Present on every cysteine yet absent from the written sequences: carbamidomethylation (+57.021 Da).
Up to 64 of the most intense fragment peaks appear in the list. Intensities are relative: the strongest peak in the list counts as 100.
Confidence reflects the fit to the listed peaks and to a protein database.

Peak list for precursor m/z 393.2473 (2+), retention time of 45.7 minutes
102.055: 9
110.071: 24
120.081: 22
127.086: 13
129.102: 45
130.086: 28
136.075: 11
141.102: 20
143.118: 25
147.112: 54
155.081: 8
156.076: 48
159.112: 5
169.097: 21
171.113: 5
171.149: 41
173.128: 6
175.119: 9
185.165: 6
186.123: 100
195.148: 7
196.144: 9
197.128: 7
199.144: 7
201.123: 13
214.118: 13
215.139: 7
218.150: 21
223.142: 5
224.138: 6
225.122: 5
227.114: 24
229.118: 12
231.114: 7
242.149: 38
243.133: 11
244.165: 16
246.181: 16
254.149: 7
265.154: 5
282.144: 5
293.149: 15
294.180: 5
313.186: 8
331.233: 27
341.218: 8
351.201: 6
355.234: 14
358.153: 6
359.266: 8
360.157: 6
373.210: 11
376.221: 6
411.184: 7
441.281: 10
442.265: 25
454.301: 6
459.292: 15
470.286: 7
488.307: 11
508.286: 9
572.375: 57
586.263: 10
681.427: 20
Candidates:
1. NVLQLAK - 98%
Modifications: none | Molecular formula: C35H64N10O10 | Theoretical neutral mass: 784.4807 Da | Explained intensity: 43% | Cleavages seen: 5 of 6 | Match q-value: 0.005 | Source protein: Ganglioside-induced differentiation-associated protein 2 (GDAP2, Q9NXN4) | Precursor neutral mass: 784.480 Da | Stretches of unproven order: N1-V2
Fragment matches:
y1+ +K	147.11
y2+ +A	218.15
y3+ +L	331.23
y4+ +Q	459.29
y5+ +L	572.38
b2+ +NV	214.12
y1-H2O+	129.10
y1-NH3+	130.09
y2-NH3+	201.12
y4-H2O+	441.28
y4-NH3+	442.27
a2+	186.12
internal QLA	313.19
internal VLQ	341.22
internal LQL	355.23
internal VLQL	454.30

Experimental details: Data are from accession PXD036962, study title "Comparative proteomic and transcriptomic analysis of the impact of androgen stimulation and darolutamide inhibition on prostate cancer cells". The analysed material came from Homo sapiens. VCaP cells lysed in 5% SDS, trypsin digestion (S-trap), high-pH reverse phase fractionation into 6 fractions, 2 h nanoLC-MS/MS on Q Exactive Plus, label-free quantification with MaxQuant. Sample details: strain: VCaP; material: prostate cancer cell line. Enzymatic digestion was performed using trypsin. MS/MS on Q Exactive Plus, fragmentation by HCD.